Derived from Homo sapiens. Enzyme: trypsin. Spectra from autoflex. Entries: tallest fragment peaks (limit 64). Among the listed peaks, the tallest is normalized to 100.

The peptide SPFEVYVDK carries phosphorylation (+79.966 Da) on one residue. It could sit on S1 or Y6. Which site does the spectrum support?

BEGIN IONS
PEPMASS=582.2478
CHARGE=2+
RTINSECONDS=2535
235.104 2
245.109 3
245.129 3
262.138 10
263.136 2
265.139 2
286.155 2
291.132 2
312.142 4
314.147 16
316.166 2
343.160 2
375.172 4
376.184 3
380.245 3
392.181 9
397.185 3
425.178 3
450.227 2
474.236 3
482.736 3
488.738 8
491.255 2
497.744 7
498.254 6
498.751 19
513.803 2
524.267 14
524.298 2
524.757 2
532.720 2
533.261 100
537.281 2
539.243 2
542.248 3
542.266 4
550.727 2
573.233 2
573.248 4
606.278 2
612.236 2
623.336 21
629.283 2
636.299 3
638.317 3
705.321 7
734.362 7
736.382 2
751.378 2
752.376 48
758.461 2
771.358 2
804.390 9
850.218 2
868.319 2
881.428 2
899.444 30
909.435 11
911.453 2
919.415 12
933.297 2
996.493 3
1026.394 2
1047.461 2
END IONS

S1 fits y5 at 623.336, y6 at 752.376 and y7 at 899.444; the alternative, Y6, fails to. The site of modification is S1; the peptide is S[Phospho]PFEVYVDK.

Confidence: 99%
Peak assignments:
- y2, 262.138
- y4, 524.267
- y5, 623.336
- y6, 752.376
- y7, 899.444
- y7++, 450.227
- y8, 996.493
- y8++, 498.751
- y2-NH3, 245.109
- y6-H2O, 734.362
- y7-H2O, 881.428
- b3-H3PO4, 314.147
- b6-H3PO4, 705.321
- b7-H3PO4, 804.390
- b8-H3PO4, 919.415
- p-H3PO4++, 533.261
- p-H2O++, 573.248
- internal PF, 245.129
- internal VY, 263.136
- internal FEV, 376.184
- internal EVY, 392.181
- internal FEVY, 539.243
- internal PFEVY, 636.299